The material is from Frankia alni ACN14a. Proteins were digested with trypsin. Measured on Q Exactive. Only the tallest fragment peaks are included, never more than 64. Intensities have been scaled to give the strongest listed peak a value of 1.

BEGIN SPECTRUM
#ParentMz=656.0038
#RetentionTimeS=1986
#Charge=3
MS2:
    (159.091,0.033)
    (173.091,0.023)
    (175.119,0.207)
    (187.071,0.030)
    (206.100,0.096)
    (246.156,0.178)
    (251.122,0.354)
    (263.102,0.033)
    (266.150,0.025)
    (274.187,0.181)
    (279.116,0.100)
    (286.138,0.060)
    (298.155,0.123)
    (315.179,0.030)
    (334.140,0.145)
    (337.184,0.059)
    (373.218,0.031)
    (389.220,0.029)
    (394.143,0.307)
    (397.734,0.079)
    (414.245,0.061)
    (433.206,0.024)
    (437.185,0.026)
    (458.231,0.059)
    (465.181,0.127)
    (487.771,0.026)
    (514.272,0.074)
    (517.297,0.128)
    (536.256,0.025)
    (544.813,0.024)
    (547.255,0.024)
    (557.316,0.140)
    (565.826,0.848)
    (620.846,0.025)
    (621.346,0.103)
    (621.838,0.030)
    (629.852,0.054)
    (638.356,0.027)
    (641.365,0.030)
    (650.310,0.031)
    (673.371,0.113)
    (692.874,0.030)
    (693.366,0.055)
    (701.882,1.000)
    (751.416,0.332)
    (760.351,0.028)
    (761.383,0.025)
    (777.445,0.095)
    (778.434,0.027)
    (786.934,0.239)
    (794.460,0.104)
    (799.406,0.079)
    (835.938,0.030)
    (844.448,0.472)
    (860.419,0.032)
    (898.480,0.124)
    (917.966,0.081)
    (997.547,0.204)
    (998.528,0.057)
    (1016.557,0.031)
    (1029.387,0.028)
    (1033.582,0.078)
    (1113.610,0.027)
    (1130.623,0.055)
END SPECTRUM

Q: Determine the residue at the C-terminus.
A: Arginine (R)

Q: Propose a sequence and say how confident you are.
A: MFDAVGSQPPAAPPARPTR [0.99]

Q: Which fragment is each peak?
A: y14(2+) at 701.882 | y11(2+) at 565.826 | y17(2+) at 844.448 | a2 at 251.122 | y15(2+) at 751.416 | b3 at 394.143 | y16(2+) at 786.934 | y1 at 175.119 | int(FDA) at 334.140 | y11-NH3(2+) at 557.316 | y10(2+) at 517.297 | b4 at 465.181 | y13(2+) at 673.371 | y7 at 794.460 | y12-NH3(2+) at 621.346 | b2 at 279.116 | y7-NH3 at 777.445 | y7(2+) at 397.734 | y10 at 1033.582 | int(DAV) at 286.138 | y14-NH3(2+) at 693.366 | y12(2+) at 629.852 | int(FD) at 263.102 | y3 at 373.218 | y10-NH3 at 1016.557 | y17-NH3(2+) at 835.938 | y14-H2O(2+) at 692.874 | int(DA) at 187.071 | y7-NH3(2+) at 389.220 | y11-NH3 at 1113.610 | a4 at 437.185 | y12-H2O(2+) at 620.846 | int(PPA) at 266.150 | int(FDAV) at 433.206